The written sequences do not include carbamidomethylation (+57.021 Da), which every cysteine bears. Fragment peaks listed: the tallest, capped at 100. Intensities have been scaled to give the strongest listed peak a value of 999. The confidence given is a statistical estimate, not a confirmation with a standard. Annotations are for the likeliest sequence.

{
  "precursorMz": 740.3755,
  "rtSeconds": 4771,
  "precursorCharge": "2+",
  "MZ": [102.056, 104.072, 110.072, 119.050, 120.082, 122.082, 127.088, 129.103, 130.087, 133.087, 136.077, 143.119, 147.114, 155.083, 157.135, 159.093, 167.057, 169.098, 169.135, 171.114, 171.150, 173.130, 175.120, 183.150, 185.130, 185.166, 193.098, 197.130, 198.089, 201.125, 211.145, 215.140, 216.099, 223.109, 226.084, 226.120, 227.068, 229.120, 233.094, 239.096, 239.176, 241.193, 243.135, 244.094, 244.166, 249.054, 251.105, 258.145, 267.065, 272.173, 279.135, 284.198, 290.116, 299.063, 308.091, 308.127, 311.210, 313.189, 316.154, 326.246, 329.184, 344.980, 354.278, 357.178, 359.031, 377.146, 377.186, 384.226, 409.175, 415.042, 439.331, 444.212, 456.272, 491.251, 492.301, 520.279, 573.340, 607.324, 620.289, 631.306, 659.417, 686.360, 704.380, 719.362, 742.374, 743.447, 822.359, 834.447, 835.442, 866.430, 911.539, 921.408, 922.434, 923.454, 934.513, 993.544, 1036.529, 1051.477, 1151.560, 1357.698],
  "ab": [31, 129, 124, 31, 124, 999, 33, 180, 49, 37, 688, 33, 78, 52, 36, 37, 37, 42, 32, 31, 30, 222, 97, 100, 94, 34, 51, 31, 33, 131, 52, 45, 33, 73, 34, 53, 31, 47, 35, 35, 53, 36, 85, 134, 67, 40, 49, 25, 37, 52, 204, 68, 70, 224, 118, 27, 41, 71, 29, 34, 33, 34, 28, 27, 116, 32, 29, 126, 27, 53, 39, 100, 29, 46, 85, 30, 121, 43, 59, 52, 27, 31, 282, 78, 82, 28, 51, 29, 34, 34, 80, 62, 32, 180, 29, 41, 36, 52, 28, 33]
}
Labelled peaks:
ion	m/z
y1	147.114
y4	491.251
y5	620.289
y6	719.362
y7	866.430
y8	923.454
y9	1036.529
y10	1151.560
b2	201.125
b3	329.184
b4	444.212
y1-H2O	129.103
y1-NH3	130.087
y11-H2O^2+	631.306
a2	173.130
immonium E	102.056
immonium F	120.082
ID: SLQDIGFVEEQSK
Confidence: confident
Other contenders: none in contention
Molecular formula: C64H102N16O24
Precursor mass error: +7.5 ppm
Share of listed intensity explained: 19%
Backbone bonds with an ion: 9 of 12
Precursor neutral mass: 1478.736 Da

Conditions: Organisms in this study: Ixodes scapularis and Oryctolagus cuniculus. Recorded for this sample: extract: urea protein extract, trypsin digest. enzyme=trypsin. Recorded on Q Exactive HF.